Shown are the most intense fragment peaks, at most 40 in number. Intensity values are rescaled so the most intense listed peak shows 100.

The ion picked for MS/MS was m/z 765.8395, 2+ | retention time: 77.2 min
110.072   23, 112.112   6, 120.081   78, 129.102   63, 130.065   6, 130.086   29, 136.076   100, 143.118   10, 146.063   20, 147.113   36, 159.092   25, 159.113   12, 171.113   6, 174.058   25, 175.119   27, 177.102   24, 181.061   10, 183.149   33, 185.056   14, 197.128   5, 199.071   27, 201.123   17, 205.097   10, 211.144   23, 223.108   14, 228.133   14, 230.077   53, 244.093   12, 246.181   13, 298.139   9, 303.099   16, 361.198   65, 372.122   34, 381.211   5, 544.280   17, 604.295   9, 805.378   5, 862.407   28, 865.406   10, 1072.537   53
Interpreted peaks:
147.113: y1
246.181: y2
865.406: y7
174.058: b1
303.099: b2
129.102: y1-18
130.086: y1-17
372.122: b3-18
146.063: a1
120.081: imm. F
136.076: imm. Y
Candidate sequences:
- [Acetyl]-MESYLNENFDVK: 0.90
Modified residues: acetylation on the N-terminus
Chemical formula: C67H99N15O24S
Calculated monoisotopic mass: 1529.6708 Da
Bond coverage: 5 of 11
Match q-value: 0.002
Protein match: Calcium-transporting ATPase 2, plasma membrane-type (ACA2, O81108)
Location: 1-12
Precursor neutral mass: 1529.664 Da
Order not fixed by the main ion series: S3-L5, N6-D10

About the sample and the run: The sample originates from Arabidopsis thaliana. Recorded for this sample: strain: Col-0; material: roots; treatment: naphthyl acetic acid; dose: 5 µM; time: 3 days after treatment (17 days growth); medium: 0.3x Murashige and Skoog, 1% sucrose, liquid; extract: anti-GFP co-immunoprecipitation of crosslinked microsomes. Digestion protease: trypsin. Instrument: Q Exactive.